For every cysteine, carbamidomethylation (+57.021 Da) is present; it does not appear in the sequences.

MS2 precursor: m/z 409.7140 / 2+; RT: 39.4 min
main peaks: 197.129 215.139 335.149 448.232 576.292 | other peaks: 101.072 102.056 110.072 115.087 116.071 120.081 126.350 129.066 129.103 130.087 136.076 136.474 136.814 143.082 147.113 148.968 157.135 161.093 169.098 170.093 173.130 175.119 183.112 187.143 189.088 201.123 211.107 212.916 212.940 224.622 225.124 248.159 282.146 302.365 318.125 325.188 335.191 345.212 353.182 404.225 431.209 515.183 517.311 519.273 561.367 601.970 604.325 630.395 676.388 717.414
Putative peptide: EIGAICR (confidence 99%)
Error: +2.2 ppm
Share of listed intensity explained: 58%
Bonds covered: 5 of 6
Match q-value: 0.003
Protein's organism: Saccharomyces cerevisiae
Residues whose order the peaks leave open: E1-I2
Explained peaks:
mz,ion
175.12,y1
335.15,y2
448.23,y3
519.27,y4
576.29,y5
318.13,y2-NH3
431.21,y3-NH3
225.12,b2-H2O
282.15,b3-H2O
353.18,b4-H2O
102.06,a1
215.14,a2
101.07,int. GA-CO
129.07,int. GA

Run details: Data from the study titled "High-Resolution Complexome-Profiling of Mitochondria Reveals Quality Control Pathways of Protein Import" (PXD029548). The specimen is from Saccharomyces cerevisiae. Recorded for this sample: material: isolated mitochondria; extract: digitonin-solubilised protein complexes, blue native gel slice; fraction: gel slice 113. Proteins were subjected to digestion with trypsin. The experiment used Orbitrap Exploris 480 as its mass spectrometer.